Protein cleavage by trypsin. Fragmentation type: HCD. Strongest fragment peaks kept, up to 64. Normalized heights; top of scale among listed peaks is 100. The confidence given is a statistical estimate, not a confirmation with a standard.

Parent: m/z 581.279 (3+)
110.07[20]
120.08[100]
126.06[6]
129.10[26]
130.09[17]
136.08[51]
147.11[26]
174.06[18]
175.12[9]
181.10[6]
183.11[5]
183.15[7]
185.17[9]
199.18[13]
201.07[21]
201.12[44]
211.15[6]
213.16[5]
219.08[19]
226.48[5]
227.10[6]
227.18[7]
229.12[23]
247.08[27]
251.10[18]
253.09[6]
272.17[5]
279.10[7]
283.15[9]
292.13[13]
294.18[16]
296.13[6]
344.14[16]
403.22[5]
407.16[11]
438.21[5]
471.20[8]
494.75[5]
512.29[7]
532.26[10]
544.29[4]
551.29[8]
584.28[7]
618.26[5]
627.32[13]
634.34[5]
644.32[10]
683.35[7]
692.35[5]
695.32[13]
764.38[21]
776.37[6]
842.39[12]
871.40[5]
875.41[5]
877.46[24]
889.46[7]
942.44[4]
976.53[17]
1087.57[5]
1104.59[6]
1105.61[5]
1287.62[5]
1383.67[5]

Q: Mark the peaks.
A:
* 147.11 = y1 +K
* 294.18 = y2 +F
* 512.29 = y4 +AF
* 627.32 = y5 +D
* 764.38 = y6 +H
* 877.46 = y7 +L
* 976.53 = y8 +V
* 1104.59 = y9 +Q
* 634.34 = y10^2+ +Y
* 247.08 = b2 +MD
* 129.10 = y1-H2O
* 130.09 = y1-NH3
* 1087.57 = y9-NH3
* 544.29 = y9-NH3^2+
* 219.08 = a2
* 185.17 = int VL-CO
* 201.12 = int DI-CO
* 213.16 = int VL
* 229.12 = int DI
* 251.10 = int DY-CO
* 253.09 = int HD
* 279.10 = int DY
* 292.13 = int YQ
* 344.14 = int DID
* 407.16 = int DYQ
* 471.20 = int HDAF
* 110.07 = imm. H
* 120.08 = imm. F
* 136.08 = imm. Y

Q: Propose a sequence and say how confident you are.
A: MDIDYQVLHDAFFK, probability 0.99

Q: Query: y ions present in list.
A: y1, y2, y4, y5, y6, y7, y8, y9 and y10.

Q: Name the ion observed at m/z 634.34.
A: The signal at m/z 634.34 corresponds to y10^2+, namely the last 10 residues (YQVLHDAFFK), charge 2+.